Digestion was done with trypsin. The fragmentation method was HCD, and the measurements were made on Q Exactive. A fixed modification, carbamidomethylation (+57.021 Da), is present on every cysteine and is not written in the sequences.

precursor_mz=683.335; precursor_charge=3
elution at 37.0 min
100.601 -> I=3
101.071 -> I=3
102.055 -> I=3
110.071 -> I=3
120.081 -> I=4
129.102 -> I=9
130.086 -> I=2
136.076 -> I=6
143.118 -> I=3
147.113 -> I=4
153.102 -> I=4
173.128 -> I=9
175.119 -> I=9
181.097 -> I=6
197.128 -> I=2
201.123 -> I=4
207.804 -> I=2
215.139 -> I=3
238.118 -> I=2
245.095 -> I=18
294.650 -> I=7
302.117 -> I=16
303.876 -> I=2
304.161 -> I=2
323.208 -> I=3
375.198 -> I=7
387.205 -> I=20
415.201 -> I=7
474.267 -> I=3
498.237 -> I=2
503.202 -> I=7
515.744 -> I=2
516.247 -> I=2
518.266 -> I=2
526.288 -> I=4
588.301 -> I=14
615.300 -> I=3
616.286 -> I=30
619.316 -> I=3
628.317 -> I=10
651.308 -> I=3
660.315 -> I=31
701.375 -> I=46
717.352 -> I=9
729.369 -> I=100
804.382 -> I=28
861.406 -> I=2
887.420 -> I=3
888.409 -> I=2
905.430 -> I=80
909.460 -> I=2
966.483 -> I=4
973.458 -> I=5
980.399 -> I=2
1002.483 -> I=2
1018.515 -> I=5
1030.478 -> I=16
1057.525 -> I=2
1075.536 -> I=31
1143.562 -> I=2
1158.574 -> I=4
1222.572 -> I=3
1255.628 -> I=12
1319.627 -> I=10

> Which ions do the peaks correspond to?
175.119  y1 +R
304.161  y2 +E
375.198  y3 +A
474.267  y4 +V
717.352  y6 +EN
804.382  y7 +S
905.430  y8 +T
1018.515  y9 +I
1075.536  y10 +G
1222.572  y11 +M[+15.9949]
1319.627  y12 +P
660.315  y12++
503.202  b4
616.286  b5 +L
729.369  b6 +I
973.458  b8 +PM[+15.9949]
1030.478  b9 +G
515.744  b9++
1143.562  b10 +I
887.420  y8-H2O
888.409  y8-NH3
1057.525  y10-H2O
1158.574  y11-CH4SO
1255.628  y12-CH4SO
628.317  y12-CH4SO++
651.308  y12-H2O++
909.460  b8-CH4SO
966.483  b9-CH4SO
701.375  a6
1002.483  a9
197.128  IT-H2O internal
215.139  IT internal
245.095  PM[+15.9949] internal
302.117  PM[+15.9949]G internal
387.205  CLI internal
415.201  IPM[+15.9949]G internal
516.247  PM[+15.9949]GIT internal
102.055  imm. E

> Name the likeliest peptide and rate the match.
ARDCLIPM[+15.9949]GITSENVAER [very high, 99%]

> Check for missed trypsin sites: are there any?
The number of missed sites is 1: after R2.

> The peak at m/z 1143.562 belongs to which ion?
The ion observed at m/z 1143.562 is b10. It represents the first 10 residues (ARDCLIPMGI), charge 1+.

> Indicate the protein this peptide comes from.
3-ketoacyl-CoA thiolase, peroxisomal (ACAA1, P09110), residues 174 to 191.

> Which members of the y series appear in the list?
y1, y2, y3, y4, y6, y7, y8, y9, y10, y11 and y12.